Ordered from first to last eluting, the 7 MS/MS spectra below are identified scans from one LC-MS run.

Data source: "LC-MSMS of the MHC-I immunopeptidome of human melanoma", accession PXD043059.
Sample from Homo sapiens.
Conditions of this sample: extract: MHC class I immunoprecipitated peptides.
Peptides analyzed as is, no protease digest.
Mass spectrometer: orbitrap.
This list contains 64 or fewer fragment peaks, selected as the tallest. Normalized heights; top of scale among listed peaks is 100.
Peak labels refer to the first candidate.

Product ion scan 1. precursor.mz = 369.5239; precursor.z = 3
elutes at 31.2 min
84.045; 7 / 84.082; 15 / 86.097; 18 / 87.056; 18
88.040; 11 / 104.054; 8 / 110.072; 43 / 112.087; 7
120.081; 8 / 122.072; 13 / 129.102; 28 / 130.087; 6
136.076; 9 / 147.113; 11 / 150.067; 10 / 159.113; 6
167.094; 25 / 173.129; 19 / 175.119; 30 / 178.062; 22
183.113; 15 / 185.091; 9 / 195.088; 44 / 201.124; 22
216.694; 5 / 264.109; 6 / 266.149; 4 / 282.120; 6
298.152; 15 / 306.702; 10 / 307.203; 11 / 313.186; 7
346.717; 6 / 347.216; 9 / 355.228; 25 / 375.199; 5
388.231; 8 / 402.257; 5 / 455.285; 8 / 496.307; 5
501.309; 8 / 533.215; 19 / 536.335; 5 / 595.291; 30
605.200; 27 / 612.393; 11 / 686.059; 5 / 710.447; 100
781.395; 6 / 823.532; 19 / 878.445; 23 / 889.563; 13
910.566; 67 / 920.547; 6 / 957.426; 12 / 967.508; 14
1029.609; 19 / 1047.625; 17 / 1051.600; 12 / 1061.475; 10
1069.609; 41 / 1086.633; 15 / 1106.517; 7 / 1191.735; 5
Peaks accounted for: 175.119: y1, 595.291: y5, 298.152: y5^2, 781.395: y7, 878.445: y8, 201.124: a2, 84.045: immonium E-H2O, 110.072: immonium H, 112.087: immonium R-NH3
Proposed peptide: EVPSVPEHGR
Confidence: highly likely, 90%
Chemical formula: C47H75N15O16
Calculated mass: 1105.5516 Da
Bonds covered: 4 of 9
Precursor neutral mass: 1105.550 Da

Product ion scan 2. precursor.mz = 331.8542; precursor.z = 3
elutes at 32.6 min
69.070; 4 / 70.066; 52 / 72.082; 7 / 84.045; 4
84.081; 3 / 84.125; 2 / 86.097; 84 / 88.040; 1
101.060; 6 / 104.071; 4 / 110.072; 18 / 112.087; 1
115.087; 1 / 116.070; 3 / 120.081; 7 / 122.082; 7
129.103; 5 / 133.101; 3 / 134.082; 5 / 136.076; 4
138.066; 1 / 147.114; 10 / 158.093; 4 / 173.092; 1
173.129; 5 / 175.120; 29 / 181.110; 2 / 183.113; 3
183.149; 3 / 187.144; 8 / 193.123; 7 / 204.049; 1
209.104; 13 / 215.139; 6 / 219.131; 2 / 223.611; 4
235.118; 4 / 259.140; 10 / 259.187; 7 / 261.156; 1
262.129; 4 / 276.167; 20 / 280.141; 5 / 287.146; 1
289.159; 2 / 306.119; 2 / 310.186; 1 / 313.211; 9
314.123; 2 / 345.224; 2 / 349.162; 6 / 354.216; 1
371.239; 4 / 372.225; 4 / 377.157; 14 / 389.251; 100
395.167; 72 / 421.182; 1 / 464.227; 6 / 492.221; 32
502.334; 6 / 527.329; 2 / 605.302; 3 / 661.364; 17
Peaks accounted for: 175.120: y1, 276.167: y2, 389.251: y3, 502.334: y4, 209.104: b2, 280.141: b3, 395.167: b4, 492.221: b5, 605.302: b6, 158.093: y1-NH3, 259.140: y2-NH3, 371.239: y3-H2O, 372.225: y3-NH3, 262.129: b3-H2O, 377.157: b4-H2O, 181.110: a2, 464.227: a5, 187.144: int(IT-CO), 215.139: int(IT), 70.066: immonium P, 86.097: immonium L/I, 88.040: immonium D, 110.072: immonium H, 112.087: immonium R-NH3
Proposed peptide: HAADPIITR
Confidence: almost certain, 99%
Chemical formula: C43H72N14O13
Calculated mass: 992.5403 Da
Bonds covered: 7 of 8
Precursor neutral mass: 992.541 Da

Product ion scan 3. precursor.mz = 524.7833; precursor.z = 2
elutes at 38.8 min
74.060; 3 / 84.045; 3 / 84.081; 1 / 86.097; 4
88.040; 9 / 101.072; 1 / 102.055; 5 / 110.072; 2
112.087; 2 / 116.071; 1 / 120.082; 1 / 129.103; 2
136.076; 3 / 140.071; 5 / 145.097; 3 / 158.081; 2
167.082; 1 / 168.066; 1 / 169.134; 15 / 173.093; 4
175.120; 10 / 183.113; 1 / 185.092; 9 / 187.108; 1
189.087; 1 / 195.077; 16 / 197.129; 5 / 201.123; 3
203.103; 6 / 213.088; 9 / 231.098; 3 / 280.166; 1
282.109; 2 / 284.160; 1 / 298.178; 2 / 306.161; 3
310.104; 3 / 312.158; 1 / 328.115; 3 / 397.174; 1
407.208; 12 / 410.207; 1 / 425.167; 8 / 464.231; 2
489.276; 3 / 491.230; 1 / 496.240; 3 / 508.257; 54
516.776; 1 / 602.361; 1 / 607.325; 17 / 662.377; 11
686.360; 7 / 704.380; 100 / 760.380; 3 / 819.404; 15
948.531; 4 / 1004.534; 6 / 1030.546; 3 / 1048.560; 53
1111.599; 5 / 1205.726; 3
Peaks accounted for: 175.120: y1, 662.377: y5, 173.093: b2, 760.380: y6-NH3, 74.060: a1, 145.097: a2, 1048.560: prec, 86.097: immonium L/I, 88.040: immonium D, 112.087: immonium R-NH3
Proposed peptide: TAVDMISRR
Confidence: highly likely, 90%
Chemical formula: C42H77N15O14S
Calculated mass: 1047.5495 Da
Bonds covered: 3 of 8
Precursor neutral mass: 1047.552 Da
Probable second peptide in the scan: ETDPVTTMR [z=2] - 231.098: b2, 306.161: y2, 407.208: y3, 508.257: y4, 607.325: y5, 704.380: y6, 819.404: y7

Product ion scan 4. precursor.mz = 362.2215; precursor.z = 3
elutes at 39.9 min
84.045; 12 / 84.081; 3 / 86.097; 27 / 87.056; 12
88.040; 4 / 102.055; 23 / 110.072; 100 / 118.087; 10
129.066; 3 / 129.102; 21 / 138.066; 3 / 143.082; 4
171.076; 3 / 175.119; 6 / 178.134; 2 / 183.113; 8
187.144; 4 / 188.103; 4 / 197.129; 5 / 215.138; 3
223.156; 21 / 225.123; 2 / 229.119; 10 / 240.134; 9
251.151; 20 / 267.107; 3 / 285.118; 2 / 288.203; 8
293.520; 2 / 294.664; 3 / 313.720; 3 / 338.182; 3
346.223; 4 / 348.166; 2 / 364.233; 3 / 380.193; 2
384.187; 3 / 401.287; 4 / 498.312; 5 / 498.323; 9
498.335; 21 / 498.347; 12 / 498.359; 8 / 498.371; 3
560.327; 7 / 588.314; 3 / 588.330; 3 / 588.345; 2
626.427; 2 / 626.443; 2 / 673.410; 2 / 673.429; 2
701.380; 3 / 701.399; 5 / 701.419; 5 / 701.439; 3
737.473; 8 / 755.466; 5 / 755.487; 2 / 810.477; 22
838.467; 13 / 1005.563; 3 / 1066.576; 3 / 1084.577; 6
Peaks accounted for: 288.203: y2, 401.287: y3, 498.335: y4, 626.427: y5, 313.720: y5^2, 755.487: y6, 737.473: y6-H2O, 84.045: immonium E-H2O, 84.081: immonium K-NH3, 86.097: immonium L/I, 87.056: immonium N, 102.055: immonium E
Proposed peptide: KSNEKPLRL
Confidence: highly likely, 90%
Chemical formula: C47H85N15O14
Calculated mass: 1083.6400 Da
Bonds covered: 5 of 8
Precursor neutral mass: 1083.643 Da

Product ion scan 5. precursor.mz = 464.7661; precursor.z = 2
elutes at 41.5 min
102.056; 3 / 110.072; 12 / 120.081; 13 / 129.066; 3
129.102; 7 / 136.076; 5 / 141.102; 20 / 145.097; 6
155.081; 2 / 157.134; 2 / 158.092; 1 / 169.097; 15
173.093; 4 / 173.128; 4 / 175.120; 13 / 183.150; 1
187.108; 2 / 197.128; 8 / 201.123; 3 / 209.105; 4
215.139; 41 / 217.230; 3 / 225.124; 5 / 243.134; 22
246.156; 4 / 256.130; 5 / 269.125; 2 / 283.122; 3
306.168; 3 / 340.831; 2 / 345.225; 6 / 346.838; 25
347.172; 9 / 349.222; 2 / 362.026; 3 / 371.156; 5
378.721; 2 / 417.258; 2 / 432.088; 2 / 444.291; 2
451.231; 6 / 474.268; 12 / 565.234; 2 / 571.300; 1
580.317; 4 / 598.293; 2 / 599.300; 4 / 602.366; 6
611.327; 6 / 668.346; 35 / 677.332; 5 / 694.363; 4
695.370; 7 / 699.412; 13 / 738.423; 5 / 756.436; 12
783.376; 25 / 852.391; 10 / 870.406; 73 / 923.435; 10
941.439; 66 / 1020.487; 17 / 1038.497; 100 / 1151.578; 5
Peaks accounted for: 175.120: y1, 444.291: y4, 602.366: y6, 699.412: y7, 756.436: y8, 378.721: y8^2, 173.093: b2, 158.092: y1-NH3, 738.423: y8-H2O, 155.081: b2-H2O, 580.317: b7-H2O, 145.097: a2
Proposed peptide: TAGPGTLVGR
Confidence: highly likely, 90%
Chemical formula: C39H69N13O13
Calculated mass: 927.5138 Da
Bonds covered: 5 of 9
Precursor neutral mass: 927.518 Da

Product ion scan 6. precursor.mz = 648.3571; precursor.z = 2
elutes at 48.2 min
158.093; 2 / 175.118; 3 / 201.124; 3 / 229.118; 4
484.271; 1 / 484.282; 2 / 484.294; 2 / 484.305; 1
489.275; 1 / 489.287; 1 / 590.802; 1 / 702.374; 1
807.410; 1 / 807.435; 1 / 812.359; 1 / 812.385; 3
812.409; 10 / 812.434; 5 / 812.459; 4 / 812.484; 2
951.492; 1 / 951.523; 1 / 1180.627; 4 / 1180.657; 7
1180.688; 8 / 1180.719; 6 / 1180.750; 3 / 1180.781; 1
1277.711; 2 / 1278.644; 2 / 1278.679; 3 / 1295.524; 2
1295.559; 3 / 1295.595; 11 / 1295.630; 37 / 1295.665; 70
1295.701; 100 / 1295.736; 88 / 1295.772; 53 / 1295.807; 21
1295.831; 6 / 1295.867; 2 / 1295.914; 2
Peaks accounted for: 175.118: y1, 489.275: y5, 812.434: y8, 1180.688: y11, 229.118: b2, 484.282: b4, 807.435: b7, 951.492: b9, 158.093: y1-NH3, 201.124: a2, 1295.701: prec
Proposed peptide: DIVRPPESGLGR
Confidence: highly likely, 90%
Chemical formula: C55H94N18O18
Calculated mass: 1294.6993 Da
Bonds covered: 6 of 11
Precursor neutral mass: 1294.700 Da

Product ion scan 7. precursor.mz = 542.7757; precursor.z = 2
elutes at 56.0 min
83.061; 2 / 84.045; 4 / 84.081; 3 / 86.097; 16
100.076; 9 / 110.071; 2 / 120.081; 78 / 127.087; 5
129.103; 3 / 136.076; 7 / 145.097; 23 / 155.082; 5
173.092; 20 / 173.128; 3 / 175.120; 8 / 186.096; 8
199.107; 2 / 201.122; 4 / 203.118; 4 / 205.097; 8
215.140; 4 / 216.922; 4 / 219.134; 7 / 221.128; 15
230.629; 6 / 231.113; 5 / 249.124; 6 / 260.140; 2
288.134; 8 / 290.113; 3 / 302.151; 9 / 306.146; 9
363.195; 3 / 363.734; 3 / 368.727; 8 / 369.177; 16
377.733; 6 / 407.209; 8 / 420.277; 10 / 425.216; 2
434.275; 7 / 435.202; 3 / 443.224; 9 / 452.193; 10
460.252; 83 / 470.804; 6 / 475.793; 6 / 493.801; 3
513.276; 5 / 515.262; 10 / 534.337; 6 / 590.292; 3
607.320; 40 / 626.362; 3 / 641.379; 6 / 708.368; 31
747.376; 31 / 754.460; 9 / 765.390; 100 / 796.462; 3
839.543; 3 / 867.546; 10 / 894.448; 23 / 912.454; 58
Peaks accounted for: 175.120: y1, 363.195: y3, 460.252: y4, 607.320: y5, 708.368: y6, 765.390: y7, 912.454: y8, 173.092: b2, 443.224: y4-NH3, 590.292: y5-NH3, 747.376: y7-H2O, 894.448: y8-H2O, 155.082: b2-H2O, 302.151: b3-H2O, 145.097: a2, 205.097: int(FG), 221.128: int(TF-CO), 231.113: int(TF-H2O), 249.124: int(TF), 288.134: int(TFG-H2O), 306.146: int(TFG), 120.081: immonium F
Proposed peptide: ATFGTFPSTR
Confidence: almost certain, 99%
Chemical formula: C49H73N13O15
Calculated mass: 1083.5349 Da
Bonds covered: 7 of 9
Precursor neutral mass: 1083.537 Da